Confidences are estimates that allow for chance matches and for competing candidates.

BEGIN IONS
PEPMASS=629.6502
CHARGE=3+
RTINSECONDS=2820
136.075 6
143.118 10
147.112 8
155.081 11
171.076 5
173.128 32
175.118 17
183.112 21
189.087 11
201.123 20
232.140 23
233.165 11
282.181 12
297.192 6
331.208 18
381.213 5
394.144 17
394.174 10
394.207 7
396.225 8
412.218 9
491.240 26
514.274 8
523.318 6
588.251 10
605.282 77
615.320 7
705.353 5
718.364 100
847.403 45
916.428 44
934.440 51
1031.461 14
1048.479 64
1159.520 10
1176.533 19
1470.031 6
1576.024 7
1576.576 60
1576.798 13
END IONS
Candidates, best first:
* VTVSGPGLQNSELNC[+57.0215]VGR, 0.99
Modifications: carbamidomethylation on C15
Calculated monoisotopic mass: 1885.9316 Da
Bond coverage: 11 of 17
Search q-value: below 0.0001
Residues the ladder does not order: V1-T2, V3-L8
Assignments: GP internal 155.081, a2 173.128, y1 175.118, b2-H2O 183.112, b2 201.123, y2 232.140, b3-H2O 282.181, y3 331.208, PGLQ internal 396.225, y4 491.240, y5-NH3 588.251, y5 605.282, y6 718.364, y7 847.403, y8-H2O 916.428, y8 934.440, y9-NH3 1031.461, y9 1048.479, y10-NH3 1159.520, y10 1176.533

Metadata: The sample was prepared from Schistosoma mansoni. Sample conditions: material: esophageal fragment of adult worm; time: adult, 45 days after mouse infection. Protein cleavage by trypsin. Data were collected on Q Exactive HF.